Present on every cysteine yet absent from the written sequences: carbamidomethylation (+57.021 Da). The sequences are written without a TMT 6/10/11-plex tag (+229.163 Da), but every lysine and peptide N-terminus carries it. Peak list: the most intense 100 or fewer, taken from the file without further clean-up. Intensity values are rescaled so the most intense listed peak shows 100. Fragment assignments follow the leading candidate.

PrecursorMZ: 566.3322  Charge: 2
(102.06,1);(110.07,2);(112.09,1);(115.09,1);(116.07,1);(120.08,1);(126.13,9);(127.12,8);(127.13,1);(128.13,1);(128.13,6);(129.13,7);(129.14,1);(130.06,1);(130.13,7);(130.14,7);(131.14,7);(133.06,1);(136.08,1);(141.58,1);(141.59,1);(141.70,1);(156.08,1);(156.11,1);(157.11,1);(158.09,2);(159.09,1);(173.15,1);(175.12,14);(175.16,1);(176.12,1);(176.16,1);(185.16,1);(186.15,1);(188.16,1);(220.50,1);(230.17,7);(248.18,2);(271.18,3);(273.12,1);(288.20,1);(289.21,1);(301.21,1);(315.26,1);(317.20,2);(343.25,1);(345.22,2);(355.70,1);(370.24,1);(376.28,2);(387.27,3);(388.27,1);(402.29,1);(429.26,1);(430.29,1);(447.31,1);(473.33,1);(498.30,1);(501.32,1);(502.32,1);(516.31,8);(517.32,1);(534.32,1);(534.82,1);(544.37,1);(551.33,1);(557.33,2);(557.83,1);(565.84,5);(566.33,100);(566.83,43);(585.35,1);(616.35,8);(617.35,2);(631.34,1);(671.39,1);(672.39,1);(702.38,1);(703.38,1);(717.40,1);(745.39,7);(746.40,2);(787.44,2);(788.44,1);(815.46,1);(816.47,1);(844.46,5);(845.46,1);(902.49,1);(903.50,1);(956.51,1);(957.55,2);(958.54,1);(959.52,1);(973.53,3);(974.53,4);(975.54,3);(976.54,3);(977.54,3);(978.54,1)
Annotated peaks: imm E 102.06 | imm R-NH3 112.09 | reporter ion 126.13 | reporter ion 127.12 | reporter ion 127.13 | reporter ion 128.13 | reporter ion 128.13 | reporter ion 129.13 | reporter ion 129.14 | reporter ion 130.13 | reporter ion 130.14 | reporter ion 131.14 | y1-H2O 157.11 | y1-NH3 158.09 | y1 175.12 | y1 M+1 176.12 | cleaved tag 230.17 | y2-NH3 271.18 | y2 288.20 | a1 289.21 | b1 317.20 | y3-NH3 370.24 | y3 387.27 | y3 M+1 388.27 | a2 402.29 | b2 430.29 | a3 473.33 | y4-H2O 498.30 | b3 501.32 | y4 516.31 | y4 M+1 517.32 | p-H2O(2+) 557.33 | p-H2O(2+) M+1 557.83 | p(2+) 566.33 | p(2+) M+1 566.83 | b4 616.35 | b4 M+1 617.35 | y5 631.34 | y6 702.38 | y6 M+1 703.38 | a5 717.40 | b5 745.39 | b5 M+1 746.40 | y7 815.46 | a6 816.47 | b6 844.46 | b6 M+1 845.46 | b7 957.55
Best candidate: SLADEVLR
Confidence in the match: 0.99
Could also be: none
Mods: only the fixed ones
Elemental formula: C46[13C]4H87N12[15N]O16
Precursor error: +0.0 ppm
Share of listed intensity explained: 83%
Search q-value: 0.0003
Order not fixed by the main ion series: none

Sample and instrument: The sample was sourced from Oceanidesulfovibrio marinus. Conditions of this sample: run type: fraction series; strain: CS1; material: cells. Enzymatic digestion was performed using trypsin. Instrument: Q Exactive Plus (fragmentation by HCD).